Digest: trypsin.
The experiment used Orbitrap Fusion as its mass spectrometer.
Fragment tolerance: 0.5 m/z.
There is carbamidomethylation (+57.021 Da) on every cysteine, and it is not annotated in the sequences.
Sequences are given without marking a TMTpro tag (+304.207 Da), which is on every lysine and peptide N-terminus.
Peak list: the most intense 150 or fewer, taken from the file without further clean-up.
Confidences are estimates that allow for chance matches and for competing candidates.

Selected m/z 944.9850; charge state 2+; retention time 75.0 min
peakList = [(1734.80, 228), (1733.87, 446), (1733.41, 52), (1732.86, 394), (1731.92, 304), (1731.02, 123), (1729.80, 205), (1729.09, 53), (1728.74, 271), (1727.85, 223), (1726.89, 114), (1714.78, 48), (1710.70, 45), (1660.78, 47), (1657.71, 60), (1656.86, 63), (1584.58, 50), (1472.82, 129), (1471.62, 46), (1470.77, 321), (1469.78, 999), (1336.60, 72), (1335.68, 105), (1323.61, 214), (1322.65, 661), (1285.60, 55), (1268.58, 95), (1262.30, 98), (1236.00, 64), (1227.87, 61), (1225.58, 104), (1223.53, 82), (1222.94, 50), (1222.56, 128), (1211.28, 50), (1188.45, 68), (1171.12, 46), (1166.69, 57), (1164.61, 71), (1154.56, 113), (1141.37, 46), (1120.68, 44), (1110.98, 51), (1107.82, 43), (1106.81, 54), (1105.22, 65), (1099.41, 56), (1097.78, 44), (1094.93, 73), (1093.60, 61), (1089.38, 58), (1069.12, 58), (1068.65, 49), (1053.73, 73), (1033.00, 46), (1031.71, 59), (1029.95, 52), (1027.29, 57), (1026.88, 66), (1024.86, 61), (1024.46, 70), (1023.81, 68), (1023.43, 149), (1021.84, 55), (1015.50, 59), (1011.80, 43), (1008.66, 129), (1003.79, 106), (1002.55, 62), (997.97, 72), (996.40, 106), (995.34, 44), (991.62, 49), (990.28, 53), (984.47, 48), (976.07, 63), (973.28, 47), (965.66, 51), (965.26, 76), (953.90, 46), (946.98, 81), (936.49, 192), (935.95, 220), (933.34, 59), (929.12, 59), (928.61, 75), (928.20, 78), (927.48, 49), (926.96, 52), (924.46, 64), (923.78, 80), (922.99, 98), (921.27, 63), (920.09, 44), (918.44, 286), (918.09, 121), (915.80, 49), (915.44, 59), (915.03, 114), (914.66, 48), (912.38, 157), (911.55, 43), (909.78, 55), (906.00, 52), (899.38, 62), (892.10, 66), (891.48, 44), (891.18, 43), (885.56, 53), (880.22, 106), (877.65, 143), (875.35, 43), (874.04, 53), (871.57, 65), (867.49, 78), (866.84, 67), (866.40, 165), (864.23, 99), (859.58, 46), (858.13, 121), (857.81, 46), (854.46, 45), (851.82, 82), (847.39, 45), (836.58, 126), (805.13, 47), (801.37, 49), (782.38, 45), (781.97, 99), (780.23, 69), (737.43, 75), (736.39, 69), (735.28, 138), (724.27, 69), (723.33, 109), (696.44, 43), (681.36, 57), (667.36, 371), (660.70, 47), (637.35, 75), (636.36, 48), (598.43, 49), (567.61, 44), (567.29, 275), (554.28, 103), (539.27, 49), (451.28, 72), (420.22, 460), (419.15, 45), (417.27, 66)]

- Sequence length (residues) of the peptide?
  The peptide has 14 residues.

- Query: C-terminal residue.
  Arginine, i.e. R.

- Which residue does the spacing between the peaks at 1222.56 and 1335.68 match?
  Subtraction gives 113.12, which matches the residue mass of leucine or isoleucine (L/I) (113.08).

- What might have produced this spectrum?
  1. DFPAMVQELHQGGR	0.99

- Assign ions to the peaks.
  m/z 417.27: y4
m/z 420.22: b1
m/z 539.27: a2
m/z 554.28: y5
m/z 567.29: b2
m/z 636.36: a3
m/z 667.36: y6
m/z 735.28: b4
m/z 736.39: b4 isotope
m/z 858.13: b13^2+
m/z 866.40: b5
m/z 924.46: y8
m/z 935.95: parent-H2O^2+
m/z 1023.43: y9
m/z 1093.60: b7
m/z 1154.56: y10
m/z 1222.56: b8
m/z 1225.58: y11
m/z 1322.65: y12
m/z 1323.61: y12 isotope
m/z 1335.68: b9
m/z 1336.60: b9 isotope
m/z 1469.78: y13
m/z 1470.77: y13 isotope
m/z 1472.82: b10
m/z 1714.78: b13

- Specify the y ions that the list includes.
  y4, y5, y6, y8, y9, y10, y11, y12 and y13.

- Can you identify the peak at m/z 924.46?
  Peak at m/z 924.46, assigned y8: the last 8 residues (QELHQGGR), charge 1+.

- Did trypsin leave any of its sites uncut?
  Missed sites: 0.

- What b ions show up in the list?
  b1, b2, b4, b5, b7, b8, b9, b10 and b13.